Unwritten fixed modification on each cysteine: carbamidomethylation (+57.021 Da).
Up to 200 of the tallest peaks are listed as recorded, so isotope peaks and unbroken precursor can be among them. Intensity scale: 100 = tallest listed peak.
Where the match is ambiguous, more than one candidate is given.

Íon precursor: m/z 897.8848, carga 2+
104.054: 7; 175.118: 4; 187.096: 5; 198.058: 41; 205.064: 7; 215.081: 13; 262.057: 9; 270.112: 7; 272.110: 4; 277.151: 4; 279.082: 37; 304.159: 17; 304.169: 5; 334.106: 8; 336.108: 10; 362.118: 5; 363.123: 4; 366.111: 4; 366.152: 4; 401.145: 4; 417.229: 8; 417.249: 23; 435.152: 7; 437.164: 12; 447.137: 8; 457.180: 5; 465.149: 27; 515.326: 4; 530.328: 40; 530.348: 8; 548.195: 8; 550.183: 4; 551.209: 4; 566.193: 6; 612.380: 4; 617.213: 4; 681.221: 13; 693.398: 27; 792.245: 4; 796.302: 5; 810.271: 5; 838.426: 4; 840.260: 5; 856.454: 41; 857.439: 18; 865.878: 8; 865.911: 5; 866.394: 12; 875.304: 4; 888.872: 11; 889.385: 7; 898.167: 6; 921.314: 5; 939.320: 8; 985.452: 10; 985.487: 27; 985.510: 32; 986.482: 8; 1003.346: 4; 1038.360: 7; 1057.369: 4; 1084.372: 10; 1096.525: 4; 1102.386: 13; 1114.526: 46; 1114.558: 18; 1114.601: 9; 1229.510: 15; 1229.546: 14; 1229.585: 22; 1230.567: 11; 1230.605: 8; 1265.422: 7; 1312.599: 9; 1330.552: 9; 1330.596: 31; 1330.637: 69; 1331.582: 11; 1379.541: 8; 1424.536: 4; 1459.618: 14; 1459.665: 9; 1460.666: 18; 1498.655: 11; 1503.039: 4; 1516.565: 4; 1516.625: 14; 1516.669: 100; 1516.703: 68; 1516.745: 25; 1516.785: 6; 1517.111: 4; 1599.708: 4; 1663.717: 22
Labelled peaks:
m/z 1516.67: y12
m/z 1114.53: y8
m/z 856.45: y6
m/z 530.33: y4
m/z 279.08: b2
m/z 985.51: y7
m/z 1330.60: y10
m/z 465.15: b4
m/z 693.40: y5
m/z 417.25: y3
m/z 1229.59: y9
m/z 1663.72: y13
m/z 304.16: y2
m/z 681.22: b6
m/z 1102.39: b9
m/z 1498.66: y12-H2O
m/z 888.87: precursor-H2O(2+)
m/z 336.11: b3
m/z 1084.37: b9-H2O
m/z 1312.60: y10-H2O
m/z 1459.67: y11
m/z 447.14: b4-H2O
m/z 548.20: b5-H2O
m/z 334.11: int(M(+15.99)GE)
m/z 865.88: precursor-CH4SO(2+)
m/z 939.32: b8
m/z 889.39: precursor-NH3(2+)
m/z 1265.42: b10
m/z 104.05: imm. M
m/z 205.06: int(M(+15.99)G)
m/z 435.15: int(M(+15.99)GET)
m/z 566.19: b5
m/z 810.27: b7
m/z 921.31: b8-H2O
m/z 175.12: y1
m/z 792.25: b7-H2O
m/z 875.30: b8-CH4SO
m/z 1096.53: y8-H2O
m/z 1599.71: y13-CH4SO
Potential peptides:
- MM(+15.99)GETDEEYYLIER	80%
- M(+15.99)MGETDEEYYLIER	15%
Observed mass: 1793.755 Da

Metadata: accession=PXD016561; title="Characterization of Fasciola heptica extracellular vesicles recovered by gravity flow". The biological material was derived from Fasciola hepatica. Experimental condition: material: extracellular vesicles from excretory-secretory products; time: adult stage, 5 h culture; extract: gravity flow dialysis isolation. For digestion, trypsin was used.